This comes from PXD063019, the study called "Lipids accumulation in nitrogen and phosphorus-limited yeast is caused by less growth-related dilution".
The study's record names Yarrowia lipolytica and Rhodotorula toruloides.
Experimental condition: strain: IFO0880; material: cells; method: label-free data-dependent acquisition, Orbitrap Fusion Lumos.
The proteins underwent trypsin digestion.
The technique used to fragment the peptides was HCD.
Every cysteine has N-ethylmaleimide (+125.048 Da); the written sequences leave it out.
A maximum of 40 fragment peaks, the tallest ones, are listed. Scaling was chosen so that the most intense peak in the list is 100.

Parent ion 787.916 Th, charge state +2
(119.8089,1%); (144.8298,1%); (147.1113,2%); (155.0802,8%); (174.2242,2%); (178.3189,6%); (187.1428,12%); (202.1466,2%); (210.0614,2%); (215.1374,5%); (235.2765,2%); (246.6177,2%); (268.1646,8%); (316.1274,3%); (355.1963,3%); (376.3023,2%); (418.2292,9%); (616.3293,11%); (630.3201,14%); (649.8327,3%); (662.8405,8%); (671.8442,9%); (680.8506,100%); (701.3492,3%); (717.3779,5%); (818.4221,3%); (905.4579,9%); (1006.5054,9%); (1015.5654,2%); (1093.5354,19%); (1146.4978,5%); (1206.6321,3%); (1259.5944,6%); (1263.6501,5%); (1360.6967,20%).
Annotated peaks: 680.8506 -> y14++; 1360.6967 -> y14+; 1093.5354 -> y11+; 187.1428 -> a2+; 616.3293 -> y6+; 905.4579 -> y9+; 671.8442 -> y14-H2O++; 1006.5054 -> y10+; 418.2292 -> y4+; 155.0802 -> internal PG; 268.1646 -> internal IPG; 1263.6501 -> y13+; 215.1374 -> b2+; 717.3779 -> y7+; 355.1963 -> internal PGLS; 818.4221 -> y8+; 1206.6321 -> y12+; 147.1113 -> y1+
Proposed peptide: TIPGLSTSTTPTPSSK
ID confidence: 99%
Modified residues: none; Chemical formula: C67H115N17O26; Share of listed intensity explained: 79%; Backbone bonds with an ion: 11 of 15; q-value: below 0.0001; Measured neutral mass: 1573.817 Da